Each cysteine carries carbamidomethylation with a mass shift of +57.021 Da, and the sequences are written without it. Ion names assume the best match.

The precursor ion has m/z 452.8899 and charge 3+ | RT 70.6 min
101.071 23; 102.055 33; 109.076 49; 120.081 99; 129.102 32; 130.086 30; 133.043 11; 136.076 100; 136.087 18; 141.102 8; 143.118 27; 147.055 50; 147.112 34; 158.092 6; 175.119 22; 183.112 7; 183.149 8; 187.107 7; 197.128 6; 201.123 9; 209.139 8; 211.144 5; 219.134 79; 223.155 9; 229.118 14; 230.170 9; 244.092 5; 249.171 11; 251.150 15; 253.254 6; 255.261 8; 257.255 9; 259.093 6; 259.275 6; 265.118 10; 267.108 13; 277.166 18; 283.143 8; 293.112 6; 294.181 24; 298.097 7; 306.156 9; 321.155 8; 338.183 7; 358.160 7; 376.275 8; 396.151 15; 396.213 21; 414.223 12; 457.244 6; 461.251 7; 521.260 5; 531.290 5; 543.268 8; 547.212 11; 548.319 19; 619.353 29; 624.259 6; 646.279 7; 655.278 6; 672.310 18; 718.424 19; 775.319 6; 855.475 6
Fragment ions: 147.112 (y1) | 294.181 (y2) | 457.244 (y3) | 277.166 (b2) | 414.223 (b3) | 543.268 (b4) | 672.310 (b5) | 129.102 (y1-H2O) | 130.086 (y1-NH3) | 396.213 (b3-H2O) | 136.087 (a1) | 249.171 (a2) | 358.160 (int EEV) | 396.151 (int HEE) | 102.055 (imm(E)) | 120.081 (imm(F)) | 136.076 (imm(Y))
Best match: [+26.0157]-HLHEEVEYFK (moderate)
Observed mass: 1355.648 Da

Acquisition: Sample from Mytilus galloprovincialis. Digestion protease: trypsin. Recorded on LTQ Orbitrap Elite.